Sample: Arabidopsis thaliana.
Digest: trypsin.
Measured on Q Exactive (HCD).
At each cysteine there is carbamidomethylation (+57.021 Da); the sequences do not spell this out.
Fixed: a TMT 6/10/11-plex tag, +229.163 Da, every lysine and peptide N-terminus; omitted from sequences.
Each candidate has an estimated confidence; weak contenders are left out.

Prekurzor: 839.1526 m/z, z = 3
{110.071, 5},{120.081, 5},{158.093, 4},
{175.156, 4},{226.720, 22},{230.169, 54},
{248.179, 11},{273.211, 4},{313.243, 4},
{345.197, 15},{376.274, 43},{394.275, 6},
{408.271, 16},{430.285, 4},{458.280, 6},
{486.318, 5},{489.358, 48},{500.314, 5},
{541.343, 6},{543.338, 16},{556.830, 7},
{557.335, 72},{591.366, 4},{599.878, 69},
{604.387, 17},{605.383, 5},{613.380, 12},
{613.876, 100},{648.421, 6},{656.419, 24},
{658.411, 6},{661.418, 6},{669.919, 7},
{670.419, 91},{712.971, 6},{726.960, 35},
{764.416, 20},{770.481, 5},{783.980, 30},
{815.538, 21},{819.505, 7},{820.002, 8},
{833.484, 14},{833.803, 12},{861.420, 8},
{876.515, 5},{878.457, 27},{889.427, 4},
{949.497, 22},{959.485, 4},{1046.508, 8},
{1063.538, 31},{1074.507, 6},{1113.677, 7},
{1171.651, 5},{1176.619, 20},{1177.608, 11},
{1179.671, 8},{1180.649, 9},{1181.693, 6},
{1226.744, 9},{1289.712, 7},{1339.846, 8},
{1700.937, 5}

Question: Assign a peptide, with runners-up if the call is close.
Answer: DLKPSNLLLNANCDLK (high, 99%)

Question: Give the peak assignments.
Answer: {"376.274": "y1", "489.358": "y2", "604.387": "y3", "764.416": "y4", "878.457": "y5", "949.497": "y6", "1063.538": "y7", "1176.619": "y8", "1289.712": "y9", "345.197": "b1", "458.280": "b2", "815.538": "b3", "408.271": "b3(2+)", "500.314": "b5(2+)", "557.335": "b6(2+)", "1226.744": "b7", "613.876": "b7(2+)", "670.419": "b8(2+)", "726.960": "b9(2+)", "783.980": "b10(2+)", "819.505": "b11(2+)", "876.515": "b12(2+)", "1046.508": "y7-NH3", "661.418": "b8-H2O(2+)", "430.285": "a2", "833.484": "precursor-NH3(3+)", "230.169": "cleaved tag", "605.383": "y3+i", "820.002": "b11(2+)+i", "1177.608": "y8+i"}

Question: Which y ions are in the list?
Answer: y1, y2, y3, y4, y5, y6, y7, y8 and y9.

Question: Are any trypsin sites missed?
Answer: Missed cleavages: none.

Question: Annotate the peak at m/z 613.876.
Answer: m/z 613.876 corresponds to b7(2+), i.e. the first 7 residues (DLKPSNL), charge 2+.

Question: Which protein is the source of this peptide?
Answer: Mitogen-activated protein kinase 3 (MPK3, Q39023), residues 164 to 179 (not unique: other genes encoding it, 7).